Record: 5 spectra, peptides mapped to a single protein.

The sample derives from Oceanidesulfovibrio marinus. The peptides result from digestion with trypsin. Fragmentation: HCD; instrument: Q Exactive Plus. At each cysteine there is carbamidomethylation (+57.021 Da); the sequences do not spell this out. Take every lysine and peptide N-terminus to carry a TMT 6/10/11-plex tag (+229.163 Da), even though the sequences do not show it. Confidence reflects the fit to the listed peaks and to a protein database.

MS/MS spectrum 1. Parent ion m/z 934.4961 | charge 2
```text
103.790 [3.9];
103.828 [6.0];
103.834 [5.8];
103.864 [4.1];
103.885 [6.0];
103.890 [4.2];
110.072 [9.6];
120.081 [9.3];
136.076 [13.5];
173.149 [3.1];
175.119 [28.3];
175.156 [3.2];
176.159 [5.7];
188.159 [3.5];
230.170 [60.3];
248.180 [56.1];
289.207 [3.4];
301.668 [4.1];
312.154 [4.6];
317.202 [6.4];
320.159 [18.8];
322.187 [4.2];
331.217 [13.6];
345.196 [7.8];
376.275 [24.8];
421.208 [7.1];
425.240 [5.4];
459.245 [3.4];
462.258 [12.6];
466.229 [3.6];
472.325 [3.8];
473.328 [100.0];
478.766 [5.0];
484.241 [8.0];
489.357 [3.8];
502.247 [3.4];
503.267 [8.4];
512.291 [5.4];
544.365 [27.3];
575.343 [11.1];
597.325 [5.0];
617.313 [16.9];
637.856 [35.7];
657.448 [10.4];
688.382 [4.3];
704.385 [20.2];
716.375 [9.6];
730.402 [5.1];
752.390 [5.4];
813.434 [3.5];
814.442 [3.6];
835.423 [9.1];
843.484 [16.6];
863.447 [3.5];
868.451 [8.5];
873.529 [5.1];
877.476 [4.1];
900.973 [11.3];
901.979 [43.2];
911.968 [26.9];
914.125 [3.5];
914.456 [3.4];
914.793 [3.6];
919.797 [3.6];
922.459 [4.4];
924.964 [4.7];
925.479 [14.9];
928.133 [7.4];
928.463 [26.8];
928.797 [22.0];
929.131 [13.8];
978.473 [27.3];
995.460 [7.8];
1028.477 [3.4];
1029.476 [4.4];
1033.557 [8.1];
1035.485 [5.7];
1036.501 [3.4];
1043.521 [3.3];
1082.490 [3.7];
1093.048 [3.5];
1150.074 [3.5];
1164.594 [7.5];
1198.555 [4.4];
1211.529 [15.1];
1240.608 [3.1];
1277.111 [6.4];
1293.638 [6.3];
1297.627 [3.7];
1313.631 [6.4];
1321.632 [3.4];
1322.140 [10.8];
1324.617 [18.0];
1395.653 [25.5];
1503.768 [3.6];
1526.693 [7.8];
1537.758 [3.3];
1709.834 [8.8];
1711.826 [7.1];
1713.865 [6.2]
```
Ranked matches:
1. TMLEMCSEIAPK (confidence 99%)
Explained peaks: {"y2": 473.328, "tag ion": 230.170, "y3": 544.365, "b10": 1395.653, "y1": 376.275, "b4": 704.385, "b9": 1324.617, "b8": 1211.529, "p-H2O^2": 925.479, "b1": 331.217, "b2": 462.258, "b3": 575.343, "y4": 657.448, "b5": 835.423, "y7": 1033.557, "b6": 995.460, "y8": 1164.594, "y9": 1293.638, "y6": 873.529, "b7": 1082.490, "y11": 1537.758}

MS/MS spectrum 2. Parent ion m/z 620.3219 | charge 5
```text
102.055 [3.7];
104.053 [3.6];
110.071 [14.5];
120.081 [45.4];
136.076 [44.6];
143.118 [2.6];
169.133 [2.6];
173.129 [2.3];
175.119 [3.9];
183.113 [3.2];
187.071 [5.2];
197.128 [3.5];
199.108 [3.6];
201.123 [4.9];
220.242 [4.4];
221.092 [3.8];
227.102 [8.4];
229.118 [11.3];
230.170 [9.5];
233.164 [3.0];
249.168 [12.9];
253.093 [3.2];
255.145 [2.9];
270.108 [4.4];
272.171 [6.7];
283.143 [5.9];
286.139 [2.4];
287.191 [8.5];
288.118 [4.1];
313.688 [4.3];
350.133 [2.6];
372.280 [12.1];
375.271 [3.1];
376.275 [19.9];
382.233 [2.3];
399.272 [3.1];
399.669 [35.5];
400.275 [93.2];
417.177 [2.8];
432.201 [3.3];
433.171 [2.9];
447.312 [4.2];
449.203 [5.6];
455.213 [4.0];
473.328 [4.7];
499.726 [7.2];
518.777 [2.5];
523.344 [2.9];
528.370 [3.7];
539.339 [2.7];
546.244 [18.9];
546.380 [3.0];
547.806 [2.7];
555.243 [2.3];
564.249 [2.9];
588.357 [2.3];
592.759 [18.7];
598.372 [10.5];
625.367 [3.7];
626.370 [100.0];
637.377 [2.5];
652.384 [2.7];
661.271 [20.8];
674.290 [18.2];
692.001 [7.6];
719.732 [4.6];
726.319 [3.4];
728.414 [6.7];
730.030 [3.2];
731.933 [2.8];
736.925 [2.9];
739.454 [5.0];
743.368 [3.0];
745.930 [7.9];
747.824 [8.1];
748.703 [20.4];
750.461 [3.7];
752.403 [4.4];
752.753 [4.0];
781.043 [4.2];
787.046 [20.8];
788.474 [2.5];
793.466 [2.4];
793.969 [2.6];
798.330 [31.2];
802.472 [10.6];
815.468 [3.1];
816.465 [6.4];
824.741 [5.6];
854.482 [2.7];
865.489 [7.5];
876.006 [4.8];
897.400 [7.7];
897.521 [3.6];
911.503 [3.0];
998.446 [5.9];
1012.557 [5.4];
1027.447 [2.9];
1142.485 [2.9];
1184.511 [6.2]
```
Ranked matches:
1. GLPELDGLNRPVLFYGETVHDNCPR (confidence 99%)
Explained peaks: {"b4": 626.370, "b2": 400.275, "F immonium": 120.081, "Y immonium": 136.076, "y6^2": 399.669, "y6": 798.330, "y5": 661.271, "y20^3": 787.046, "y19^3": 748.703, "y4": 546.244, "y10^2": 592.759, "y11^2": 674.290, "H immonium": 110.071, "a2": 372.280, "LD internal": 229.118, "b13^2": 802.472, "a4": 598.372, "tag ion": 230.170, "b1": 287.191, "PE internal": 227.102, "y12^2": 747.824, "b12^2": 745.930, "y7": 897.400, "y17^3": 692.001, "y8^2": 499.726, "y2": 272.171, "y10": 1184.511, "y8": 998.446, "y21^3": 824.741, "y7^2": 449.203, "GE internal": 187.071, "b5": 739.454, "TV internal": 201.123, "b14^2": 876.006, "GET-H2O internal": 270.108, "GET internal": 288.118, "PELD internal": 455.213, "y1": 175.119, "YG internal": 221.092, "E immonium": 102.055, "PE-CO internal": 199.108, "PV internal": 197.128, "y3": 432.201, "TV-H2O internal": 183.113, "HD internal": 253.093, "b7": 911.503, "y2-NH3": 255.145, "y9^2": 564.249, "b12-H2O^2": 736.925, "b6": 854.482, "YGE internal": 350.133, "b13-H2O^2+i": 793.969, "PV-CO internal": 169.133, "LDG internal": 286.139, "b13-H2O^2": 793.466, "TV-CO internal": 173.129, "y9-H2O^2": 555.243}

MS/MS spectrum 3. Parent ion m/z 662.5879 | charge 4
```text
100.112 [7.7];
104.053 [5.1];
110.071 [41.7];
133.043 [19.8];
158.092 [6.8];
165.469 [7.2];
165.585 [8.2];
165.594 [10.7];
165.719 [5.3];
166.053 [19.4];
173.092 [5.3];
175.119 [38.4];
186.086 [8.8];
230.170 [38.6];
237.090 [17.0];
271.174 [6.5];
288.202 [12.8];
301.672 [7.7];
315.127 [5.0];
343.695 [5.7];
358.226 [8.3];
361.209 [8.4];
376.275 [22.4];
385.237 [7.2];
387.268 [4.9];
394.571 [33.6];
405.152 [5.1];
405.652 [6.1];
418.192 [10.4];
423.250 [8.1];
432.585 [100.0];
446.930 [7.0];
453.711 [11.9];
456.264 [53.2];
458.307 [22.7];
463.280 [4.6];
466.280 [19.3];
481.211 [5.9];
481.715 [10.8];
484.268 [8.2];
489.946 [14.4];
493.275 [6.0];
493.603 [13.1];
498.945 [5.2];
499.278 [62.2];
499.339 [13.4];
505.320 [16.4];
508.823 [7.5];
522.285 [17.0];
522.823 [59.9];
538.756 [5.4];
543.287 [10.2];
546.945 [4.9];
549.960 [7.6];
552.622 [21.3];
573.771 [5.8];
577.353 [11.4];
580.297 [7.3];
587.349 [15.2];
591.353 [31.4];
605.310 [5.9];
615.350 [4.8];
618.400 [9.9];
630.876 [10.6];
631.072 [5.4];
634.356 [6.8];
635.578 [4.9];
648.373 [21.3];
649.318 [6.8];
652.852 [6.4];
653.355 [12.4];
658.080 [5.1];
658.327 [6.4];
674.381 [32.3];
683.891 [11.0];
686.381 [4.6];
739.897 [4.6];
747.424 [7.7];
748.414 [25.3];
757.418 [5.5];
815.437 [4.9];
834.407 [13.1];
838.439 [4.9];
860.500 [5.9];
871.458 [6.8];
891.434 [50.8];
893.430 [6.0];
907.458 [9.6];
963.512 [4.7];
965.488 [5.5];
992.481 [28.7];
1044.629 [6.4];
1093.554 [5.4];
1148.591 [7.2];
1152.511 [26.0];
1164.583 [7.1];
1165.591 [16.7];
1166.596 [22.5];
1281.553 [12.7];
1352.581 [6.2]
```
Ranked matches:
1. RPSVVYLHNAECTGCSEAVLR (confidence 99%)
Explained peaks: {"b9^3": 432.585, "b11^3": 499.278, "b7^2": 522.823, "b10^3": 456.264, "y8": 891.434, "H immonium": 110.071, "tag ion": 230.170, "y1": 175.119, "b8^3": 394.571, "y6": 674.381, "b8^2": 591.353, "y9": 992.481, "y10": 1152.511, "b11^2": 748.414, "y4": 458.307, "b9^2": 648.373, "b12^3": 552.622, "C(cam) immonium": 133.043, "b6^2": 466.280, "y5": 587.349, "y7": 834.407, "y2": 288.202, "y11": 1281.553, "b10^2": 683.891, "b14^2": 907.458, "NA internal": 186.086, "y1-NH3": 158.092, "y2-NH3": 271.174, "b7": 1044.629, "p-NH3^4": 658.327, "y12": 1352.581, "b14^3": 605.310, "p-H2O^4": 658.080, "NAE internal": 315.127, "y3": 387.268, "b11-NH3^2": 739.897}

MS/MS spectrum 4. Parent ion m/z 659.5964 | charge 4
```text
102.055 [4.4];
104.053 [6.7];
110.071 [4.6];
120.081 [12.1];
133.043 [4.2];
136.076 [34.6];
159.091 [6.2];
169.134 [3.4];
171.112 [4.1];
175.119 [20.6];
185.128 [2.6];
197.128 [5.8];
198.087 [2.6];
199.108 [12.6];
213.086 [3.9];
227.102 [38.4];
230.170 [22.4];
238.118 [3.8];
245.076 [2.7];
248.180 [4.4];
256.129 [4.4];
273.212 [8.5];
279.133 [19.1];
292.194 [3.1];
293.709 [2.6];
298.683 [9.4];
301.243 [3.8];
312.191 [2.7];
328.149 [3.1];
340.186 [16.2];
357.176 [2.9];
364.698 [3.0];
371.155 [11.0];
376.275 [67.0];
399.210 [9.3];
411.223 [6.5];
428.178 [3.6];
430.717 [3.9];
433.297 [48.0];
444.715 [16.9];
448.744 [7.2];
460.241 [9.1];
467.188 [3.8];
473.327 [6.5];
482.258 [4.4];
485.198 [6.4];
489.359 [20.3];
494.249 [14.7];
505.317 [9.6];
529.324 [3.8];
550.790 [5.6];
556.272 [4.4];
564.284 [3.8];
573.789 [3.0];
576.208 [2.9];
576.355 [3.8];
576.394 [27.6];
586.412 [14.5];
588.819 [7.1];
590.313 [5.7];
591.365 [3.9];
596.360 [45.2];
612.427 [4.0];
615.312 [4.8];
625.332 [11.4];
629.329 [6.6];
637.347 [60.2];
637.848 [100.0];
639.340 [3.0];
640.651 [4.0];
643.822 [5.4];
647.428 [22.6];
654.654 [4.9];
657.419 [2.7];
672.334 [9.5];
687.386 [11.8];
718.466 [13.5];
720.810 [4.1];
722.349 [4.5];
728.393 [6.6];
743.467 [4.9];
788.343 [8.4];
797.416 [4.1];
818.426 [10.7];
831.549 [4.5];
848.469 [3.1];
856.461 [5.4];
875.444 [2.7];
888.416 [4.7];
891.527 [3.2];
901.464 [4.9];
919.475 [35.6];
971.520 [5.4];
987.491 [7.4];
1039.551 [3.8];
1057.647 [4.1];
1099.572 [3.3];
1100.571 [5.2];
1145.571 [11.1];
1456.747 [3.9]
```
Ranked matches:
1. HDFVCVIEGGLPTGDGGVYGK (confidence 99%)
Explained peaks: {"y11-H2O^2": 637.848, "y1": 376.275, "y2": 433.297, "y3": 596.360, "Y immonium": 136.076, "tag ion": 230.170, "b5^2": 444.715, "b6^2": 494.249, "F immonium": 120.081, "PTGD internal": 371.155, "b10^2": 672.334, "y3^2": 298.683, "b6": 987.491, "b4": 728.393, "b3": 629.329, "PTGDGG internal": 485.198, "y10^2": 590.313, "b7^2": 550.790, "b9^2": 643.822, "b7": 1100.571, "b8^2": 615.312, "b5": 888.416, "H immonium": 110.071, "b2": 482.258, "E immonium": 102.055, "PTG internal": 256.129, "C(cam) immonium": 133.043, "b11": 1456.747, "PTG-H2O internal": 238.118, "PTGDG internal": 428.178, "b4^2": 364.698, "IEGG internal": 357.176, "LPT internal": 312.191}

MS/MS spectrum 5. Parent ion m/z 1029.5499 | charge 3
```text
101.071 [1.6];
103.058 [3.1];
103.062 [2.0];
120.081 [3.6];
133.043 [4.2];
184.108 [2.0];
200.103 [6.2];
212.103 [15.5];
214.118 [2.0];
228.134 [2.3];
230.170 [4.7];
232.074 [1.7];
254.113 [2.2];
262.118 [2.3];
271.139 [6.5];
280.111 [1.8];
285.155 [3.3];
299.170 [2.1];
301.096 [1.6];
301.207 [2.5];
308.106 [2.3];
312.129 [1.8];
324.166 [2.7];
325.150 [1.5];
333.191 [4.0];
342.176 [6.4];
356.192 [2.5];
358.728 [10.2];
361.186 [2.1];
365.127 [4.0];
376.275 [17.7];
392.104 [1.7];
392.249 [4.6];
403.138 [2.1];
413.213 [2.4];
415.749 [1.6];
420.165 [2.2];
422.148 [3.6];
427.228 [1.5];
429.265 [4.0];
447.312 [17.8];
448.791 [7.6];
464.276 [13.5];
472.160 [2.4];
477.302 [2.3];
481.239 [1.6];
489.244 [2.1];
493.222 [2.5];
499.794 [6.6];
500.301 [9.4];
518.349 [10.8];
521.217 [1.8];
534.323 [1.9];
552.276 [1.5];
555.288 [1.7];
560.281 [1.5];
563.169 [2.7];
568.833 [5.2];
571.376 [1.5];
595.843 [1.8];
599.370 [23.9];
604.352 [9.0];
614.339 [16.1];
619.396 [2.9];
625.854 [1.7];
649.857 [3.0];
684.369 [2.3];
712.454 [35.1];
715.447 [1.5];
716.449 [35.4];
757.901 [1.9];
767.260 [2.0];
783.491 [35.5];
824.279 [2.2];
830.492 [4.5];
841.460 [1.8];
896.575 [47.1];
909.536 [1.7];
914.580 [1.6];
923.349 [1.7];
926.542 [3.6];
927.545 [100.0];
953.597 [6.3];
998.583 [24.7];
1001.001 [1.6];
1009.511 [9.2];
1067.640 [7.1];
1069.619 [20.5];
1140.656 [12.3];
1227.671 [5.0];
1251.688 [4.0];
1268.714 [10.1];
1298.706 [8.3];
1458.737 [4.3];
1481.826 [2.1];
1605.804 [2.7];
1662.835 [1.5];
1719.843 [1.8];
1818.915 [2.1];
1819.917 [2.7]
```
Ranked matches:
1. AQAVIAIGNCACFGGVQAAAPNPTAAK (confidence 99%)
Explained peaks: {"y7": 927.545, "b7": 896.575, "b6": 783.491, "y5": 716.449, "b5": 712.454, "y8": 998.583, "b4": 599.370, "y9": 1069.619, "y2": 447.312, "y1": 376.275, "PN internal": 212.103, "y7^2": 464.276, "y10": 1140.656, "y3": 518.349, "y5^2": 358.728, "y11": 1268.714, "b3": 500.301, "b11": 1298.706, "b9": 1067.640, "y8^2": 499.794, "QAA internal": 271.139, "GGVQ internal": 342.176, "b8": 953.597, "QA internal": 200.103, "b10": 1227.671, "tag ion": 230.170, "y6": 830.492, "b12": 1458.737, "C(cam) immonium": 133.043, "CFG internal": 365.127, "b2": 429.265, "y11-NH3": 1251.688, "F immonium": 120.081, "CFGG internal": 422.148, "IGN internal": 285.155, "y4": 619.396, "b13": 1605.804, "b16+i": 1819.917, "b1": 301.207, "AIGN internal": 356.192, "VQ internal": 228.134, "CF internal": 308.106, "FGG internal": 262.118, "FGGV internal": 361.186, "QAV internal": 299.170, "GNCA internal": 403.138, "y14": 1481.826, "b16": 1818.915, "GGV internal": 214.118, "PN-CO internal": 184.108, "CF-CO internal": 280.111, "b15": 1719.843, "CAC internal": 392.104, "y7-H2O": 909.536, "y11-H2O^2": 625.854, "CA internal": 232.074, "y6^2": 415.749, "Q immonium": 101.071, "PNPTA internal": 481.239, "b14": 1662.835, "PNPTAA internal": 552.276, "a4": 571.376}

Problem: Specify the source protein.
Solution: cytochrome-c3 hydrogenase (DQK91_07030, A0A6P1ZIM3).

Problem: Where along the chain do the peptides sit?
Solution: RPSVVYLHNAECTGCSEAVLR (56-76), HDFVCVIEGGLPTGDGGVYGK (116-136), TMLEMCSEIAPK (141-152), AQAVIAIGNCACFGGVQAAAPNPTAAK (153-179), GLPELDGLNRPVLFYGETVHDNCPR (216-240).

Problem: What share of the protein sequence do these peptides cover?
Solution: covered=106; length=314 residues; coverage=34%